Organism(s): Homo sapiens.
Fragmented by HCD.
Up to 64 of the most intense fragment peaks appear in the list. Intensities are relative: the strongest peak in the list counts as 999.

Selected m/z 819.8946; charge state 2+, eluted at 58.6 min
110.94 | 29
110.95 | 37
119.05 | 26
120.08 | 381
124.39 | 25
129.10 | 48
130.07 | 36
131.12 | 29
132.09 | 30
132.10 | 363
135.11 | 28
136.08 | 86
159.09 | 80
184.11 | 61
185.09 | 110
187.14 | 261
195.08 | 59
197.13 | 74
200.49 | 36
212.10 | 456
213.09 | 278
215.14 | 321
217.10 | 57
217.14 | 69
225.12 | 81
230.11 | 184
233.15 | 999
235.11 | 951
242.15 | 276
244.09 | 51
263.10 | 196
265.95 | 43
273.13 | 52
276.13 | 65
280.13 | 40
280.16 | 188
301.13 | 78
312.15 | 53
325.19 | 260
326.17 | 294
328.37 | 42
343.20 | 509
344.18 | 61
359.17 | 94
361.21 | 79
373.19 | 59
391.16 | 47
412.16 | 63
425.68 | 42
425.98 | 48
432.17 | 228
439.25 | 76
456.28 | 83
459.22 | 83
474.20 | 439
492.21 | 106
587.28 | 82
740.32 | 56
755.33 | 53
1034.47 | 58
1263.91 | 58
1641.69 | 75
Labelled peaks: 132.10 [y1]; 233.15 [y2]; 361.21 [y3]; 263.10 [b2]; 391.16 [b3]; 492.21 [b4]; 1034.47 [b8]; 215.14 [y2-H2O]; 343.20 [y3-H2O]; 344.18 [y3-NH3]; 456.28 [y4-H2O]; 474.20 [b4-H2O]; 587.28 [b5-H2O]; 235.11 [a2]; 212.10 [QT-H2O internal]; 230.11 [QT internal]; 242.15 [LQ internal]; 244.09 [EN internal]; 276.13 [FQ internal]; 301.13 [NW internal]; 373.19 [MLQ internal]; 432.17 [NWM internal]; 120.08 [immonium F]; 159.09 [immonium W]
Sequence: DFQTLENWMLQTL
Match confidence: 0.99
Formula: C74H111N17O23S | Calculated mass: 1637.7759 Da | Intensity explained: 67% | Cleavages seen: 7 of 12 | Protein match: Thioredoxin domain-containing protein 5 (TXNDC5, Q8NBS9) | Protein positions: 156-168 | Residues the ladder does not order: D1-F2, L5-W8, M9-L10